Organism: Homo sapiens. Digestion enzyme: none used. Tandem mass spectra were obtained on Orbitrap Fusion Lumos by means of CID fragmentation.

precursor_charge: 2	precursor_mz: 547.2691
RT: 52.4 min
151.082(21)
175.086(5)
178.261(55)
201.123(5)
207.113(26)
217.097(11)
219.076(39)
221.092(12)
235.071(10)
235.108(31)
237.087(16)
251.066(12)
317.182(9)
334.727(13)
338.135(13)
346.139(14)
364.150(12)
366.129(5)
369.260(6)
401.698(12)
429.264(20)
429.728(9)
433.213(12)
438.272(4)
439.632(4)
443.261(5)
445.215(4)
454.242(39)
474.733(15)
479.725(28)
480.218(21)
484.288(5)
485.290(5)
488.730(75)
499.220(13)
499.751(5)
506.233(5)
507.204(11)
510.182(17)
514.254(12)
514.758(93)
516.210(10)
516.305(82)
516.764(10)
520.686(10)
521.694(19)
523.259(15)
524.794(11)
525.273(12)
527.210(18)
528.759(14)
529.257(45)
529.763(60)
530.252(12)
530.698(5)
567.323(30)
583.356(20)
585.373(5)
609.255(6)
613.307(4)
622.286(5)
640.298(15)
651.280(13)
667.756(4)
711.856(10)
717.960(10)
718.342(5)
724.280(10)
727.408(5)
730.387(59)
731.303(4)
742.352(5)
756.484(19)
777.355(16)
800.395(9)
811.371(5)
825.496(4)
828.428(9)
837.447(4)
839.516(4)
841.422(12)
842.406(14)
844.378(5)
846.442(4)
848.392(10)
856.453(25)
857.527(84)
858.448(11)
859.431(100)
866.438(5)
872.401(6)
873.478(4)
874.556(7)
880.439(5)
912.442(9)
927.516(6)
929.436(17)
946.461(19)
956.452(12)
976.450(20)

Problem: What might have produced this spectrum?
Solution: FSEYIHAQV, 99%

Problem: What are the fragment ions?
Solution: 317.182 -> y3, 454.242 -> y4, 567.323 -> y5, 730.387 -> y6, 859.431 -> y7, 946.461 -> y8, 235.108 -> b2, 364.150 -> b3, 527.210 -> b4, 640.298 -> b5, 777.355 -> b6, 848.392 -> b7, 976.450 -> b8, 488.730 -> b8^2, 841.422 -> y7-H2O, 842.406 -> y7-NH3, 929.436 -> y8-NH3, 217.097 -> b2-H2O, 346.139 -> b3-H2O, 622.286 -> b5-H2O, 479.725 -> b8-H2O^2, 480.218 -> b8-NH3^2, 207.113 -> a2, 499.220 -> a4

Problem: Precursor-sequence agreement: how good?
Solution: The theoretical value, m/z 547.2693, yields a relative error of -0.3 ppm.

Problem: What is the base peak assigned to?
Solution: The identity of the m/z 859.431 peak is y7: the last 7 residues (EYIHAQV), charge 1+.

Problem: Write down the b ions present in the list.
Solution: b2, b3, b4, b5, b6, b7 and b8.

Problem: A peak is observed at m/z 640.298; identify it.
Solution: The signal at m/z 640.298 is annotated b5: the first 5 residues (FSEYI), charge 1+.